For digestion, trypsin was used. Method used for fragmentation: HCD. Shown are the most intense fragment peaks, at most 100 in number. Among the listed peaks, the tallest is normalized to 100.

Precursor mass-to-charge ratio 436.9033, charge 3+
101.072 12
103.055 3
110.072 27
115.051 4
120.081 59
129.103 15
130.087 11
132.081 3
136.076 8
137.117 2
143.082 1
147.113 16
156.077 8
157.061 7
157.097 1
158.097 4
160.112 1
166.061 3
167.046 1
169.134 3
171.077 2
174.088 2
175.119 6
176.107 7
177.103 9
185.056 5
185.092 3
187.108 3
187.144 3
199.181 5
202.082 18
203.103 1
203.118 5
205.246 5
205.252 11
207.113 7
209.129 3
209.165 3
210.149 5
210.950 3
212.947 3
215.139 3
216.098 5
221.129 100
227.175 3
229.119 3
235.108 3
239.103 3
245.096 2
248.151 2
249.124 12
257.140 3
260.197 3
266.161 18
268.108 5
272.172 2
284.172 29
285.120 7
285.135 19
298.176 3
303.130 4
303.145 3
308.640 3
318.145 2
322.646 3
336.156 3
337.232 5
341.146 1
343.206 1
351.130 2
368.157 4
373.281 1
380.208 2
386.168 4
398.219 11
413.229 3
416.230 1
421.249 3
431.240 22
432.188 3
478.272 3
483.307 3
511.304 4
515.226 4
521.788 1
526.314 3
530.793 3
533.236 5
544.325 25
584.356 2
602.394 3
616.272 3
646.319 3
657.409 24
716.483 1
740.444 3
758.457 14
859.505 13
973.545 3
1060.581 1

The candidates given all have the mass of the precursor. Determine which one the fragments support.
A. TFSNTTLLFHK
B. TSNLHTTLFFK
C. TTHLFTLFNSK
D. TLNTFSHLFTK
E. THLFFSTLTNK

Answer A: TFSNTTLLFHK.

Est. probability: 0.99
Peak identities:
110.072: imm H
120.081: imm F
129.103: y1-18
130.087: y1-17
147.113: y1
174.088: internal SN-28
185.092: internal TT-18
187.144: internal TL-28
199.181: internal LL-28
202.082: internal SN
203.103: internal TT
207.113: internal FS-28
215.139: internal TL
216.098: internal NT
221.129: a2
227.175: internal LL
235.108: internal FS
249.124: b2
257.140: internal FH-28
266.161: y2-18
284.172: y2
285.120: internal SNT-18
285.135: internal FH
303.130: internal SNT
318.145: b3-18
336.156: b3
398.219: internal LFH
413.229: y3-18
421.249: y7-18^2
431.240: y3
432.188: b4-18
478.272: y8-18^2
511.304: internal LLFH
521.788: y9-18^2
526.314: y4-18
530.793: y9^2
533.236: b5-18
544.325: y4
657.409: y5
740.444: y6-18
758.457: y6
859.505: y7
973.545: y8
1060.581: y9